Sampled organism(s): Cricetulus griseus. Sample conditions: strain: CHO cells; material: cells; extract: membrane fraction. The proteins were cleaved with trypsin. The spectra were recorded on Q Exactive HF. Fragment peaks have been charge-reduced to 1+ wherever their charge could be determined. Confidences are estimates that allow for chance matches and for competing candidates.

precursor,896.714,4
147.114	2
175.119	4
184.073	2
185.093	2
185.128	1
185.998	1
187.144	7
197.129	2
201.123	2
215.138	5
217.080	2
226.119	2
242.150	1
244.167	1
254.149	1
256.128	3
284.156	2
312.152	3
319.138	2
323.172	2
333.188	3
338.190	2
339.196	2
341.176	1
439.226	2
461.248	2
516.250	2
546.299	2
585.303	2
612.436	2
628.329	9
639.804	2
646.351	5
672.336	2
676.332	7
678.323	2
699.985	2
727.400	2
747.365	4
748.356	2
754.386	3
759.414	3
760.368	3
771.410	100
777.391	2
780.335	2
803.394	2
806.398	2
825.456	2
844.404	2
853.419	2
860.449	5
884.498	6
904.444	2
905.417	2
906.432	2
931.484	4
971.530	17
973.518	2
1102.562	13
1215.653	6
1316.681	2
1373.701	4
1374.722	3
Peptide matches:
- TLFGNLMSSSVSALDTVTTTALGTLMSIPQNVSAR, fairly high
Modifications: none | Calculated mass: 3582.8273 Da | Matched intensity: 68% | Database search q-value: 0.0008 | Protein: Kinesin-like protein KIF11 (LOC113839111, A0A9J7HDL4) | Species: Cricetulus griseus | Measured neutral mass: 3582.827 Da | Residues the ladder does not order: T1-L2, F3-L6, S8-L22, P29-Q30, N31-V32, S33-A34
Fragment assignments:
mz,ion
175.119,y1
185.128,internal-AL
187.144,a2
197.129,b2-H2O
201.123,internal-TV
215.138,b2
217.080,internal-DT
226.119,internal-PQ
242.150,internal-ALG
319.138,internal-FGN
333.188,y3
439.226,internal-PQNV
516.250,b5-NH3
546.299,y5
646.351,b6
754.386,y7-NH3
760.368,b7-NH3
771.410,y7
777.391,b7
884.498,y8
971.530,y9
1102.562,y10
1215.653,y11
1316.681,y12
1373.701,y13